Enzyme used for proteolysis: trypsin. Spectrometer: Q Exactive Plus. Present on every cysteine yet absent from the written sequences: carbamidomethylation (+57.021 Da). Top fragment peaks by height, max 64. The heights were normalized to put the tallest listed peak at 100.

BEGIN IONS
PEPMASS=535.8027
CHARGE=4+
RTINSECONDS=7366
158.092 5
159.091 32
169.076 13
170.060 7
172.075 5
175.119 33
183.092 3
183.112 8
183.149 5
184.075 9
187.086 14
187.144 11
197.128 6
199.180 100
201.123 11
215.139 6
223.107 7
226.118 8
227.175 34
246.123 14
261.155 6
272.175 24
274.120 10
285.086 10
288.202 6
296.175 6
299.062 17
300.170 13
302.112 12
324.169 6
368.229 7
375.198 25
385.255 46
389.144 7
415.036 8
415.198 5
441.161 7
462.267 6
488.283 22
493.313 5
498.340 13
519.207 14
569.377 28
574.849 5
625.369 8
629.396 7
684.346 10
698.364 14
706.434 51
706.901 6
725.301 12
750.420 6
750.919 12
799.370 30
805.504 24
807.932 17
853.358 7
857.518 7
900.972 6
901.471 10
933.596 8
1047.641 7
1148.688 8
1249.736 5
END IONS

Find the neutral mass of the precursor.
2139.182 Da, the result of (m/z minus 1.00728) times 4.

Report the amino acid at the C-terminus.
Arginine (R)

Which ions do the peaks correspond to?
158.092 y(1)-NH3
159.091 imm(W)
175.119 y(1)
199.180 a(2)
227.175 b(2)
272.175 IW-CO internal
274.120 WD-CO internal
288.202 y(2)
300.170 IW internal
302.112 WD internal
368.229 y(3)-NH3
385.255 y(3)
389.144 WDS internal
415.198 IWD internal
498.340 y(4)
569.377 y(5)
574.849 y(10)++
625.369 y(11)++
706.434 y(6)
706.901 y(12)++
750.420 y(13)++
805.504 y(7)
807.932 y(14)++
900.972 y(15)++
901.471 y(15)++ 13C
933.596 y(8)
1047.641 y(9)
1148.688 y(10)
1249.736 y(11)

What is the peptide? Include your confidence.
LIIWDSYTTNKVHAIPLR
Estimated probability: 99%

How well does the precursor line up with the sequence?
By calculation the m/z is 535.8033, which means an error of -1.1 ppm.